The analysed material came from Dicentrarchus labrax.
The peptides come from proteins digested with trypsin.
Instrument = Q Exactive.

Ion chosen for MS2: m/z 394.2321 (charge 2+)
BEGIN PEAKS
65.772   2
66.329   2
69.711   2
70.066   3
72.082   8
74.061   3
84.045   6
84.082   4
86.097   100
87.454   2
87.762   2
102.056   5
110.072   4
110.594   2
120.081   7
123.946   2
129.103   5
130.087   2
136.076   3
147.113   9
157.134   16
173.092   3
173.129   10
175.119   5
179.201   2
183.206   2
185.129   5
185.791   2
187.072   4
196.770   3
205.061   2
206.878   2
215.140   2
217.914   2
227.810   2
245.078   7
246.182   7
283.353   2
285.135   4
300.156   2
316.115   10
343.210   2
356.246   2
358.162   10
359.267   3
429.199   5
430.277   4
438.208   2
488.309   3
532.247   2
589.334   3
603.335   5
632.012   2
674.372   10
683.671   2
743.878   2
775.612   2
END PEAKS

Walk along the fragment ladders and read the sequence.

For the precursor at m/z 394.2321 in charge state 2+, the neutral mass is 786.450 Da.

y series, reading in from the C-terminus, initial value water plus a proton (19.018):
y1 147.113: +128.095 = K
y2 246.182: +99.069 = V
y3 359.267: +113.085 = L/I
y4 488.309: +129.042 = E
y5 603.335: +115.026 = D
y6 674.372: +71.037 = A
From the last y ion to the whole peptide (MH+): 113.08 = L/I

b ions: N-terminus first, starting mass one proton (1.007):
b2 185.129: +184.122 = maybe A + L/I; order not shown
b3 300.156: +115.027 = D
b4 429.199: +129.043 = E
Mass difference, last b ion to MH+ minus H2O: 340.25 = residues not identified by this step

For the matched peptide, LADELVK, the calculated mass is 786.449 Da. The steps do not tell L from I, so the letters chosen there are not shown by the ladders.

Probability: 0.99
Peak identities: imm V 72.082, imm E-H2O 84.045, imm K-NH3 84.082, imm L/I 86.097, imm E 102.056, y1-H2O 129.103, y1-NH3 130.087, y1 147.113, a2 157.134, b2 185.129, int. AD 187.072, int. DE 245.078, y2 246.182, b3 300.156, int. ADE 316.115, int. DEL 358.162, y3 359.267, b4 429.199, y4 488.309, y5 603.335, y6 674.372